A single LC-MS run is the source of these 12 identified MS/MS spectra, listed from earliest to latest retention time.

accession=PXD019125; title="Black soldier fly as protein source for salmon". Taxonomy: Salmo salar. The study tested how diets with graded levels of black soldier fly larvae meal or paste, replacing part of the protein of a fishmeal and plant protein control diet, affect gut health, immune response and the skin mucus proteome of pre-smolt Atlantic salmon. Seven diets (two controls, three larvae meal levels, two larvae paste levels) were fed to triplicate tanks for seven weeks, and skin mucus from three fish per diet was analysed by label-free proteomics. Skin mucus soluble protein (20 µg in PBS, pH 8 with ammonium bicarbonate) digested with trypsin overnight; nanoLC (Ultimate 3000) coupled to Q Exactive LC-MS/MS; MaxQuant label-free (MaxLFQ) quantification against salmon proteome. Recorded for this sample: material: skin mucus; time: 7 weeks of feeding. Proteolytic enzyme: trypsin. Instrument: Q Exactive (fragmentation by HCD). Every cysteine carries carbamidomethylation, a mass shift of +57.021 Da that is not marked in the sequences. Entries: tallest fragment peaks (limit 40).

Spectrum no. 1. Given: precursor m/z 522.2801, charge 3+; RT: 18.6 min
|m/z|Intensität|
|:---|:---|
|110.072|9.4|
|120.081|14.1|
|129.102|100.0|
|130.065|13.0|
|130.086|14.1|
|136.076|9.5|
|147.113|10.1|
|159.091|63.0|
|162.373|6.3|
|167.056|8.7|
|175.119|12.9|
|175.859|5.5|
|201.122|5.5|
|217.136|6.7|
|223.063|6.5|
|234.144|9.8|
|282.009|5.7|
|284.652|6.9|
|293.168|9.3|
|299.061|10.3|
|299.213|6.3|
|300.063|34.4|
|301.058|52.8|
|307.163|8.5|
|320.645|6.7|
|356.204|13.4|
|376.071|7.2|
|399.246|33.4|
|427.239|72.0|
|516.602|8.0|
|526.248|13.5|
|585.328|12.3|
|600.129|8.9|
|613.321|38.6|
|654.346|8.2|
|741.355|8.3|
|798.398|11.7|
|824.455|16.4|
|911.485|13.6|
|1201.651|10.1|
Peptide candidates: {"RAQAWQGLKEYSK": "99%"}
Mods: none | Error: +1.7 ppm | Order taken from the database: R1-Q3, E10-Y11
Assignments:
m/z 129.102: y1-H2O
m/z 427.239: b4
m/z 159.091: imm W
m/z 613.321: b5
m/z 399.246: a4
m/z 824.455: y7
m/z 130.086: y1-NH3
m/z 911.485: b8
m/z 526.248: y4
m/z 356.204: b3
m/z 585.328: a5
m/z 798.398: b7
m/z 147.113: y1
m/z 234.144: y2
m/z 136.076: imm Y
m/z 307.163: b5^2
m/z 654.346: y5
m/z 516.602: prec-NH3^3

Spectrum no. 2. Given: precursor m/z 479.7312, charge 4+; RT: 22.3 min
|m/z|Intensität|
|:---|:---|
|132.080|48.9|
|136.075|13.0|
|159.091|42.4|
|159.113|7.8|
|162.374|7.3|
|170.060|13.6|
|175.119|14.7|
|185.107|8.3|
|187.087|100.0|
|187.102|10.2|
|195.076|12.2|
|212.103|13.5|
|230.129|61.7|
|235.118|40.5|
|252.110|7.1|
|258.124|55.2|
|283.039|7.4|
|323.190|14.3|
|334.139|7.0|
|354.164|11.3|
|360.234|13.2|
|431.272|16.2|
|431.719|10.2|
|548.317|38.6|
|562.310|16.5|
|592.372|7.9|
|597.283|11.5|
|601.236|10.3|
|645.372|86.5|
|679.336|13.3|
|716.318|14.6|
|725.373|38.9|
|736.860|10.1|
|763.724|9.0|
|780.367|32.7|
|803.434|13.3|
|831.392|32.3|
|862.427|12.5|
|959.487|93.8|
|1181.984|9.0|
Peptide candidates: {"AWVSDFNHPHYMAGRK": "99%"}
Mods: none | Error: +0.5 ppm | Order taken from the database: A1-W2, F6-H8, G14-K16
Assignments:
m/z 959.487: y8
m/z 230.129: a2
m/z 258.124: b2
m/z 159.091: imm W
m/z 235.118: int HP
m/z 725.373: y6
m/z 780.367: y13^2
m/z 562.310: y5
m/z 431.272: y4
m/z 679.336: y11^2
m/z 360.234: y3
m/z 136.075: imm Y
m/z 862.427: y7
m/z 597.283: y10-NH3^2
m/z 431.719: y7^2
m/z 736.860: y12^2
m/z 252.110: int NH

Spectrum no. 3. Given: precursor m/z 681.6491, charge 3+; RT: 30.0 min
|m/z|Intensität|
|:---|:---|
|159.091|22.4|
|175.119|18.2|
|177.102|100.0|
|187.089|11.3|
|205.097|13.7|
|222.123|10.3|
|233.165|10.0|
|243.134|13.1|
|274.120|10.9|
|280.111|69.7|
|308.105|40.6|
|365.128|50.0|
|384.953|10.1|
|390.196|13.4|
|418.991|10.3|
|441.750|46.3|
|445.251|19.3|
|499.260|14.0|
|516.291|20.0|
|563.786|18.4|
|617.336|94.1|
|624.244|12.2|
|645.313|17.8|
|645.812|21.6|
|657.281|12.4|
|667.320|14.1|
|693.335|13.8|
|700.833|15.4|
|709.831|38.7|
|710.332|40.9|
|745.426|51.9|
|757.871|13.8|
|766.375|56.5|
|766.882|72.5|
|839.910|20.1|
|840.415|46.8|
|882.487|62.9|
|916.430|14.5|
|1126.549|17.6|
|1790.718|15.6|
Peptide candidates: {"GFCFLEYEDHKTAAQAR": "99%"}
Mods: only the fixed ones | Error: -3.0 ppm | Order taken from the database: G1-F2, A14-A16
Assignments:
m/z 177.102: a2
m/z 617.336: y6
m/z 766.882: y13^2 iso1
m/z 280.111: int FC-CO
m/z 882.487: y8
m/z 766.375: y13^2
m/z 745.426: y7
m/z 365.128: b3
m/z 441.750: y8^2
m/z 710.332: y12^2 iso1
m/z 308.105: int FC
m/z 709.831: y12^2
m/z 645.812: y11^2 iso1
m/z 839.910: y14^2
m/z 516.291: y5
m/z 445.251: y4
m/z 563.786: y10^2
m/z 175.119: y1
m/z 645.313: y11^2
m/z 1126.549: y10
m/z 700.833: y12-H2O^2
m/z 499.260: y9^2
m/z 757.871: y13-NH3^2
m/z 205.097: b2
m/z 243.134: int LE
m/z 187.089: b2-H2O

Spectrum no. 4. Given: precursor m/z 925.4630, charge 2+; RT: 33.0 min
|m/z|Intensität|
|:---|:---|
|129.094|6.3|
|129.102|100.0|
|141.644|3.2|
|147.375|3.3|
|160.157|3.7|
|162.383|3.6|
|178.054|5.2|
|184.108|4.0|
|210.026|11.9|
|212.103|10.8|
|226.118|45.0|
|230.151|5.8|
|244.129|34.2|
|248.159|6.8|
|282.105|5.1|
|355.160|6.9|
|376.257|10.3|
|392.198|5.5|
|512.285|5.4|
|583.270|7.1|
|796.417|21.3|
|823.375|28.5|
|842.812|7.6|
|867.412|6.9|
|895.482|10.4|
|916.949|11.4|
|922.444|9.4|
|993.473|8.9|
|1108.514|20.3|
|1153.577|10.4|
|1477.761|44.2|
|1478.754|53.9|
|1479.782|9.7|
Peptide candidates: {"[+42.0106]-SDKPNLEEVASFDKTK": "90%"}
Mods: acetylation on the N-terminus | Error: +0.5 ppm | Order taken from the database: S1-K3, P4-L6, A10-D13, T15-K16
Assignments:
m/z 129.102: y1-H2O
m/z 1478.754: y13 iso1
m/z 1477.761: y13
m/z 796.417: y7
m/z 1108.514: b10-NH3
m/z 916.949: prec-NH3^2
m/z 1153.577: y10
m/z 895.482: y8
m/z 376.257: y3
m/z 583.270: int PNLEE
m/z 355.160: b3-H2O
m/z 248.159: y2
m/z 230.151: y2-H2O

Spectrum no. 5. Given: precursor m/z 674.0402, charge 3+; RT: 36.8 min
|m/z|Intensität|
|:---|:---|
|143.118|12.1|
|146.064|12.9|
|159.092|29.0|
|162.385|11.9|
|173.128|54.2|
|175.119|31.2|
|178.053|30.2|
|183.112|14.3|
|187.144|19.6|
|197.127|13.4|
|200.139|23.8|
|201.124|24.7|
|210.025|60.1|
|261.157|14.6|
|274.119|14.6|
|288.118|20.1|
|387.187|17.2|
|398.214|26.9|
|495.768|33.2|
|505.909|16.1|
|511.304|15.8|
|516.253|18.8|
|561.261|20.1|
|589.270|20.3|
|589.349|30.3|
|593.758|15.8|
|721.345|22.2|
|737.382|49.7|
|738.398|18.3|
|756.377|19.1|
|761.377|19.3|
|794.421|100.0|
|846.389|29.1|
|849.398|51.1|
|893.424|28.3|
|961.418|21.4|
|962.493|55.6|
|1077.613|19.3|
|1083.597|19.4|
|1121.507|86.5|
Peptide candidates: {"LSVSEAVKEGLIGPELHNK": "90%"}
Mods: none | Error: -0.6 ppm | Order taken from the database: L1-S2, V3-E9, G10-I12, P14-E15, N18-K19
Assignments:
m/z 794.421: y7
m/z 173.128: a2
m/z 737.382: y6
m/z 398.214: y3
m/z 201.124: b2
m/z 1077.613: y10
m/z 387.187: int VSEA
m/z 511.304: y4
m/z 261.157: y2
m/z 183.112: b2-H2O

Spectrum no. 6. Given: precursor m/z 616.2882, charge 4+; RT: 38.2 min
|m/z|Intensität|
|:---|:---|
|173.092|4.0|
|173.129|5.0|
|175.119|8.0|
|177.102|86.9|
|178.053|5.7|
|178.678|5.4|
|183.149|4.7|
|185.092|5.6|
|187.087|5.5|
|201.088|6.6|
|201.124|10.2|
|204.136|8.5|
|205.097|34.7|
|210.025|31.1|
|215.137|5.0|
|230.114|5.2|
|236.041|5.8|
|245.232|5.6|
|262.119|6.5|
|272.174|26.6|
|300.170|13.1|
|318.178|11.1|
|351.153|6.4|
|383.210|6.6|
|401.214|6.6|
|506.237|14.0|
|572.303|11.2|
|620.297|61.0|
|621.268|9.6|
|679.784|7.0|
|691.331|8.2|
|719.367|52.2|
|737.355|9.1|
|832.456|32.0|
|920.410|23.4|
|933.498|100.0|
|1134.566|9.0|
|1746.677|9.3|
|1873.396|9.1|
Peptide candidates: {"GFGFVKYDNAEDAKDALDGMNGK": "90%"}
Mods: none | Error: +0.7 ppm | Order taken from the database: G1-F2, F4-K14, D15-L17, G19-M20, G22-K23
Assignments:
m/z 177.102: a2
m/z 205.097: b2
m/z 920.410: y9
m/z 506.237: y5
m/z 318.178: y3
m/z 621.268: y6
m/z 204.136: y2
m/z 262.119: b3
m/z 187.087: b2-H2O

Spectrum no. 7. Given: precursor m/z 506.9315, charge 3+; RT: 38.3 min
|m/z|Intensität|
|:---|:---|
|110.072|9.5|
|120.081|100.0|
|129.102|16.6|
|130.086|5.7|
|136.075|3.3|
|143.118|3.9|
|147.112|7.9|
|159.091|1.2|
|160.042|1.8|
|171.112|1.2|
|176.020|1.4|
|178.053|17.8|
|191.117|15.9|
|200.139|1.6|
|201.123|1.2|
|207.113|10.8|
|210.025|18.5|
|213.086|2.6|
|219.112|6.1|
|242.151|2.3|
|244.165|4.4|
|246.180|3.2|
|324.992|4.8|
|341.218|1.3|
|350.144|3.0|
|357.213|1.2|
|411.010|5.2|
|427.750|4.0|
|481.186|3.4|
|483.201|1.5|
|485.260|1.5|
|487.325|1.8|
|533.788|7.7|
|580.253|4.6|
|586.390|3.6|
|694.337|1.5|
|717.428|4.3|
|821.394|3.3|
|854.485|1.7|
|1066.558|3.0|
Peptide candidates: {"FASFPDHMVIQVK": "99%"}
Mods: none | Error: +1.7 ppm | Order taken from the database: F1-A2, S3-F4, I10-Q11
Assignments:
m/z 120.081: imm F
m/z 129.102: y1-H2O
m/z 191.117: a2
m/z 110.072: imm H
m/z 147.112: y1
m/z 533.788: y9^2
m/z 219.112: b2
m/z 130.086: y1-NH3
m/z 580.253: int PDHMV
m/z 244.165: y4^2
m/z 717.428: y6
m/z 427.750: y7^2
m/z 586.390: y5
m/z 481.186: int PDHM
m/z 246.180: y2
m/z 1066.558: y9
m/z 350.144: int PDH
m/z 213.086: int PD
m/z 242.151: int IQ
m/z 487.325: y4
m/z 854.485: y7
m/z 485.260: y8^2
m/z 483.201: int DHMV
m/z 341.218: int VIQ
m/z 357.213: y3-NH3

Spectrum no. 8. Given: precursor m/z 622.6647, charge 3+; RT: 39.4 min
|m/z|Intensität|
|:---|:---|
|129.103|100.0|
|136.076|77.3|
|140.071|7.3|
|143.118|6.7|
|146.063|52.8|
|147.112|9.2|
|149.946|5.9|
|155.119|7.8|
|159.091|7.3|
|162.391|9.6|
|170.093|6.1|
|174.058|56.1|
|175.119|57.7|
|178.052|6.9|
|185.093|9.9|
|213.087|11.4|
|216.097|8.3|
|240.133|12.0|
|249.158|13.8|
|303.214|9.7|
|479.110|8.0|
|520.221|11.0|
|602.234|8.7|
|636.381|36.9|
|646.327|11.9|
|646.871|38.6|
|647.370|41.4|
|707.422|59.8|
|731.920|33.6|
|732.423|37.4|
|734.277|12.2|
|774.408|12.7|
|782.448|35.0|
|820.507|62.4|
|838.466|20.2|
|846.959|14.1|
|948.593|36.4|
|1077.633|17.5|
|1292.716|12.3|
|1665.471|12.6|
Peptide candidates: {"[+42.0106]-METGLSQEKIASFVKR": "99%"}
Mods: acetylation on the N-terminus | Error: +0.3 ppm | Order taken from the database: G4-L5, S6-Q7, S12-V14
Assignments:
m/z 820.507: y7
m/z 707.422: y6
m/z 175.119: y1
m/z 174.058: b1
m/z 146.063: a1
m/z 647.370: y11^2 iso1
m/z 646.871: y11^2
m/z 732.423: y13^2 iso1
m/z 636.381: y5
m/z 948.593: y8
m/z 782.448: y14^2
m/z 731.920: y13^2
m/z 838.466: y15-NH3^2
m/z 1077.633: y9
m/z 846.959: y15^2
m/z 1292.716: y11
m/z 303.214: y2
m/z 216.097: int SQ

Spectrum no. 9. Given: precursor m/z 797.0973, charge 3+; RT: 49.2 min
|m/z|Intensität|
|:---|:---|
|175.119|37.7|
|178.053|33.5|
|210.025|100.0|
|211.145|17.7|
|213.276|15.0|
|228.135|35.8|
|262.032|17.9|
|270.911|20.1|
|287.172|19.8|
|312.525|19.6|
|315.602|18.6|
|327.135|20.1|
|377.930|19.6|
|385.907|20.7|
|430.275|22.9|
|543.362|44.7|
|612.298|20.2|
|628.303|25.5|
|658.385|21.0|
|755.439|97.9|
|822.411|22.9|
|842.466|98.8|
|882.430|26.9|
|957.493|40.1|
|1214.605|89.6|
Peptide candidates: {"LKYPIQTFAIGAEDSPDILAAR": "90%"}
Mods: none | Error: +0.5 ppm | Order taken from the database: L1-I10, G11-E13, L19-A21
Assignments:
m/z 842.466: y8
m/z 755.439: y7
m/z 1214.605: y12
m/z 543.362: y5
m/z 957.493: y9
m/z 175.119: y1
m/z 430.275: y4
m/z 658.385: y6
m/z 211.145: int PI

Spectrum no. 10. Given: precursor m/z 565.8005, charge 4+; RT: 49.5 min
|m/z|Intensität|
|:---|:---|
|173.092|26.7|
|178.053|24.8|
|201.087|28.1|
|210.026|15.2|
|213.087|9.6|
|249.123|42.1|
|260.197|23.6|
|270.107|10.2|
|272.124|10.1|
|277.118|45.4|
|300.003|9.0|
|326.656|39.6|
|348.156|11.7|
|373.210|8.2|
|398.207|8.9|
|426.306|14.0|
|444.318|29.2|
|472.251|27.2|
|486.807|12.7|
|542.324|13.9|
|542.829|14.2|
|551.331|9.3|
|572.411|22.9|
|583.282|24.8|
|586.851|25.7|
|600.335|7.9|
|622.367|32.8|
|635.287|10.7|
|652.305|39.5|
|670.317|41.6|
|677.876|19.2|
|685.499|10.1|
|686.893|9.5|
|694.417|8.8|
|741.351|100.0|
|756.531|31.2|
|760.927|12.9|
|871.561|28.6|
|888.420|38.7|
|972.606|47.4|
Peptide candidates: {"KGPDGQSAFEAAETDAIKALLK": "99%"}
Mods: none | Error: -0.8 ppm | Order taken from the database: K1-D4, G5-Q6, A19-L20, L21-K22
Assignments:
m/z 741.351: b8
m/z 972.606: y9
m/z 277.118: int FE
m/z 249.123: int FE-CO
m/z 670.317: b7
m/z 326.656: b7-H2O^2
m/z 652.305: b7-H2O
m/z 888.420: b9
m/z 622.367: y12^2
m/z 756.531: y7
m/z 444.318: y4
m/z 871.561: y8
m/z 201.087: int EA
m/z 173.092: int EA-CO
m/z 586.851: y11^2
m/z 583.282: b6
m/z 260.197: y2
m/z 572.411: y5
m/z 677.876: y13-H2O^2
m/z 542.829: y10-H2O^2 iso1
m/z 426.306: y4-H2O
m/z 542.324: y10-H2O^2
m/z 486.807: y9^2
m/z 348.156: int AFE
m/z 270.107: int GPD
m/z 685.499: y6
m/z 272.124: int EAA
m/z 213.087: int PD
m/z 686.893: y13^2
m/z 551.331: y10^2
m/z 398.207: b4

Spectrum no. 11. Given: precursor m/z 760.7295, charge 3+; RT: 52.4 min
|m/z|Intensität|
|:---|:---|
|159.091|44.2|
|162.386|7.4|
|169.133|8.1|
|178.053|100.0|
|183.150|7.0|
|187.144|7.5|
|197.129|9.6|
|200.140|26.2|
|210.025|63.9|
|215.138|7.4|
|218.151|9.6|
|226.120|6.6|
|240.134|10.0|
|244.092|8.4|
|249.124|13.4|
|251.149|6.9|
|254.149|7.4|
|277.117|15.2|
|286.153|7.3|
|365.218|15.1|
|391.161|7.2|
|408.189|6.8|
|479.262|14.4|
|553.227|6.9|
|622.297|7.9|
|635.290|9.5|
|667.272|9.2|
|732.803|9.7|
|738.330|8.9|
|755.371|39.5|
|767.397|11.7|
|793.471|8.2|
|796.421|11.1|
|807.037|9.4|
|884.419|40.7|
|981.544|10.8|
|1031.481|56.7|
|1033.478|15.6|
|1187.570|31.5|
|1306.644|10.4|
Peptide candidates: {"AKQIVWNGPVGVFEFENFAK": "90%"}
Mods: none | Error: -3.2 ppm | Order taken from the database: A1-K2, Q3-V10, G11-V12, F15-E16, A19-K20
Assignments:
m/z 1031.481: y8
m/z 159.091: imm W
m/z 884.419: y7
m/z 755.371: y6
m/z 1187.570: y10
m/z 200.140: b2
m/z 277.117: int FE
m/z 365.218: y3
m/z 479.262: y4
m/z 249.124: int FE-CO
m/z 240.134: y4^2
m/z 197.129: int PV
m/z 218.151: y2
m/z 244.092: int EN
m/z 169.133: int PV-CO
m/z 254.149: int GPV
m/z 286.153: int VW
m/z 391.161: int FEN
m/z 553.227: int FEFE

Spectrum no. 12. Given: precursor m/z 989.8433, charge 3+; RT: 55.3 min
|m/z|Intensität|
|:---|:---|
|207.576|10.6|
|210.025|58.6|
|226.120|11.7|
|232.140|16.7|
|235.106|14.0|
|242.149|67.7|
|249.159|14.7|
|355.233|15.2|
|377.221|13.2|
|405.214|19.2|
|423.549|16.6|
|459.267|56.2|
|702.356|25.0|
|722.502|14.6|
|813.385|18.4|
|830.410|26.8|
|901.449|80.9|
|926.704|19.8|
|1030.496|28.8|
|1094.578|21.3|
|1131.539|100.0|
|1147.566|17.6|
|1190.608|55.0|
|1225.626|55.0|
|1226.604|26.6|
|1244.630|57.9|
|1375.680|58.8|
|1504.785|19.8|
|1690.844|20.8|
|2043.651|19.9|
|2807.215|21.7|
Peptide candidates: {"GIAYIAFKTEAIADKMLTEAQGADVQGR": "90%"}
Mods: none | Error: -3.1 ppm | Order taken from the database: G1-A3, A6-E10, A11-K15, G22-D24, V25-Q26, G27-R28
Assignments:
m/z 1131.539: y11
m/z 901.449: y9
m/z 242.149: b3
m/z 1375.680: y13
m/z 1244.630: y12
m/z 459.267: y4
m/z 1225.626: y23^2
m/z 1030.496: y10
m/z 830.410: y8
m/z 1226.604: y12-H2O
m/z 702.356: y7
m/z 1094.578: b10
m/z 405.214: b4
m/z 813.385: y8-NH3
m/z 232.140: y2
m/z 235.106: int AY
m/z 377.221: a4